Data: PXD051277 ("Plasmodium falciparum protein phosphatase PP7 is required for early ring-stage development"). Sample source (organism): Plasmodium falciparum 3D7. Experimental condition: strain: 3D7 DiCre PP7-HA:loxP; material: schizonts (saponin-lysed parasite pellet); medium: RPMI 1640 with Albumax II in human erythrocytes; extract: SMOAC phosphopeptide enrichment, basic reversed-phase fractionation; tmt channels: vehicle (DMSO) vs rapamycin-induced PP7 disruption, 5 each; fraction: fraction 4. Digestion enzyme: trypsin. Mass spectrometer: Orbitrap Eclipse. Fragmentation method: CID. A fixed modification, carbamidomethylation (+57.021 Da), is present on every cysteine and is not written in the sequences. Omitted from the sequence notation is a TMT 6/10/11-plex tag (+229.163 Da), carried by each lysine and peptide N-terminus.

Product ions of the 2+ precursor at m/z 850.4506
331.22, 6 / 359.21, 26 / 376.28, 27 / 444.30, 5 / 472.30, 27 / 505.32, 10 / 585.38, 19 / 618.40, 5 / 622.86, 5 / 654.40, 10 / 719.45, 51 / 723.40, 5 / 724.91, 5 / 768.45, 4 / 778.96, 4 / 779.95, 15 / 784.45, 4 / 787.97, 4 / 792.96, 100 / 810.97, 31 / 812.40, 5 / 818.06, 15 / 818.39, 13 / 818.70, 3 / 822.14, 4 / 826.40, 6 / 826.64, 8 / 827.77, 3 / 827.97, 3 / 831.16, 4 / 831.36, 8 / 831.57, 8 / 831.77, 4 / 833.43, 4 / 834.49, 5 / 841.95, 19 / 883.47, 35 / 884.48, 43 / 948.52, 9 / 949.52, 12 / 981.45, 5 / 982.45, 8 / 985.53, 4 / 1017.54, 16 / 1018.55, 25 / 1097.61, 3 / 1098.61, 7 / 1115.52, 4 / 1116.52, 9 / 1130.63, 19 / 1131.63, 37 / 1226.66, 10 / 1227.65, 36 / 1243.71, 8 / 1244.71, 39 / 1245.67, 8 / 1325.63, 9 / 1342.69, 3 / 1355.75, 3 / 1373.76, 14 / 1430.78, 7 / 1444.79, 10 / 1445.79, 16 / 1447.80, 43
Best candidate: ELIS[Phospho]NDTLEK 0.99
PTMs: phosphorylation on S4; Elemental formula: C65[13C]8H125N14[15N]2O27P; Bonds covered: 8 of 9; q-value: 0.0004; Taxon: Plasmodium falciparum; Observed mass: 1698.887 Da; Residues whose order the peaks leave open: N5-D6
Peak labels:
- a1, 331.22
- b1, 359.21
- y1, 376.28
- a2, 444.30
- b2, 472.30
- y2, 505.32
- b3, 585.38
- y3, 618.40
- b4-98, 654.40
- y4, 719.45
- b5-98, 768.45
- b6-98, 883.47
- y6, 948.52
- b6, 981.45
- y7-98, 1017.54
- b8-98, 1097.61
- y7, 1115.52
- y8-98, 1130.63
- b9-98, 1226.66
- y9-98, 1243.71